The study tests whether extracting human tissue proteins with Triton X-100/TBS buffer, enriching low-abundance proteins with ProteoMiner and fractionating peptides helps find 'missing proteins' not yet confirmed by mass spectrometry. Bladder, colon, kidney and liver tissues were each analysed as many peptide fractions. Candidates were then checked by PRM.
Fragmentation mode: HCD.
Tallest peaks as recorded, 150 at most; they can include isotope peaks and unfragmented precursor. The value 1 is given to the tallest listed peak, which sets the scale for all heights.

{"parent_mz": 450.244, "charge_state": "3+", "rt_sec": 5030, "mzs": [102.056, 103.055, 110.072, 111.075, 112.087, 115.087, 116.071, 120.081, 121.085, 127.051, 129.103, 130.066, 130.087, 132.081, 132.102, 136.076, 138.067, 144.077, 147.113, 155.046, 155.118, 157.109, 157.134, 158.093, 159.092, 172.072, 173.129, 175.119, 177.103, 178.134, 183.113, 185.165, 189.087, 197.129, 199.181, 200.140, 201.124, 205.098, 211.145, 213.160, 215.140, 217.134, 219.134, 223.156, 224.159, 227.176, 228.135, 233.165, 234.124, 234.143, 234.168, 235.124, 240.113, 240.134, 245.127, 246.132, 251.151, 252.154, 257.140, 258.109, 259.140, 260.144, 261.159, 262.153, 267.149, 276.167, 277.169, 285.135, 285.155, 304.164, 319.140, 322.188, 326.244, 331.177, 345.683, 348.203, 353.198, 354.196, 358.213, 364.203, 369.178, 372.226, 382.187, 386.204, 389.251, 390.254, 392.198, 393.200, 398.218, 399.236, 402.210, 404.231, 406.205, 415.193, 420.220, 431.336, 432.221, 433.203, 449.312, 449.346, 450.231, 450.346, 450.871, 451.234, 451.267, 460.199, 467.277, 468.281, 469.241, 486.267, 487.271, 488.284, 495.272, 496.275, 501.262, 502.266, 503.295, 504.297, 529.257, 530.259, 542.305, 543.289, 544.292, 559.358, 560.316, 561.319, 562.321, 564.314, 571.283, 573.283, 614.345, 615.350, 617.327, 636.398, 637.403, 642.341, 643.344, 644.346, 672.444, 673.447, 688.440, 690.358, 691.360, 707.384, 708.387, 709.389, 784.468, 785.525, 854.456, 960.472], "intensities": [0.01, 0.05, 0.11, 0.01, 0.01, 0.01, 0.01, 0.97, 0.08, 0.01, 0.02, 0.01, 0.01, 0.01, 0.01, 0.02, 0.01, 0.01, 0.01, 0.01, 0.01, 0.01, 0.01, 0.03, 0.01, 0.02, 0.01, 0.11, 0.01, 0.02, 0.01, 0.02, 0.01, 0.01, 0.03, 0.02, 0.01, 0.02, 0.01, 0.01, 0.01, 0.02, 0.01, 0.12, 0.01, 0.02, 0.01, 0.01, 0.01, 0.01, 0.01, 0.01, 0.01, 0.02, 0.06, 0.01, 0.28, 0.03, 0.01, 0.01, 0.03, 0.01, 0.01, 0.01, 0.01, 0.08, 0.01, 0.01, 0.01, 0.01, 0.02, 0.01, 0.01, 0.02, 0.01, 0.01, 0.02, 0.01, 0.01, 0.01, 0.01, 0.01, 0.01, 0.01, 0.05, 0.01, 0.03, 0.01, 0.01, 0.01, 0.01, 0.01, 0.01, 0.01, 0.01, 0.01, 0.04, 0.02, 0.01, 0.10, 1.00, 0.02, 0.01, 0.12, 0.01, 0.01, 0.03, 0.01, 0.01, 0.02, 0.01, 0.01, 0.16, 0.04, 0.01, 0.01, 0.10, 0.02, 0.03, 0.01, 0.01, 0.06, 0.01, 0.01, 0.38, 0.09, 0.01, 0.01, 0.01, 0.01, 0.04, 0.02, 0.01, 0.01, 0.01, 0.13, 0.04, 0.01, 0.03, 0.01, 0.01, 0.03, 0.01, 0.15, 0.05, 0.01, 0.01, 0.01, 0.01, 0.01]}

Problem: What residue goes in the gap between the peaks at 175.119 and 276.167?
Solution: The match is threonine (T): gap 101.048, residue mass 101.048.

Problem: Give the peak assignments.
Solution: 175.12: y1+; 276.17: y2+; 389.25: y3+; 503.30: y4+; 560.32: y5+; 707.38: y6+; 354.20: y6++; 854.46: y7+; 501.26: y8++; 251.15: b2+; 348.20: b3+; 495.27: b4+; 642.34: b5+; 960.47: b8+; 157.11: y1-H2O+; 158.09: y1-NH3+; 259.14: y2-NH3+; 372.23: y3-NH3+; 486.27: y4-NH3+; 542.31: y5-H2O+; 543.29: y5-NH3+; 690.36: y6-NH3+; 345.68: y6-NH3++; 386.20: b6-H2O++; 223.16: a2+; 467.28: a4+; 614.35: a5+; 144.08: internal GN-CO; 172.07: internal GN; 177.10: internal FG-CO; 197.13: internal IT-H2O; 200.14: internal NI-CO; 205.10: internal FG; 211.15: internal LP; 215.14: internal IT; 217.13: internal PF-CO; 228.14: internal NI; 245.13: internal PF; 285.16: internal GNI; 319.14: internal FGN; 358.21: internal LPF; 392.20: internal PFF; 432.22: internal FGNI; 110.07: imm(H); 112.09: imm(R-NH3); 120.08: imm(F); 111.08: imm(H) isotope; 121.09: imm(F) isotope; 224.16: a2+ isotope; 246.13: internal PF isotope; 252.15: b2+ isotope; 260.14: y2-NH3+ isotope; 277.17: y2+ isotope; 390.25: y3+ isotope; 393.20: internal PFF isotope; 468.28: a4+ isotope; 487.27: y4-NH3+ isotope; 496.28: b4+ isotope; 504.30: y4+ isotope; 544.29: y5-NH3+ isotope; 561.32: y5+ isotope; 562.32: y5+ 2nd isotope; 615.35: a5+ isotope; 643.34: b5+ isotope; 644.35: b5+ 2nd isotope; 691.36: y6-NH3+ isotope; 708.39: y6+ isotope; 709.39: y6+ 2nd isotope

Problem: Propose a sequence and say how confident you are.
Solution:
1) HLPFFFGNITR [0.99]

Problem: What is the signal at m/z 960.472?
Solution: That peak, m/z 960.472, is b8+: the first 8 residues (HLPFFFGN), charge 1+.

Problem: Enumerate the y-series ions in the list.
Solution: y1, y2, y3, y4, y5, y6, y7 and y8.

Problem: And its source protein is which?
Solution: Tyrosine-protein kinase SYK (SYK, P43405), residues 12 to 22.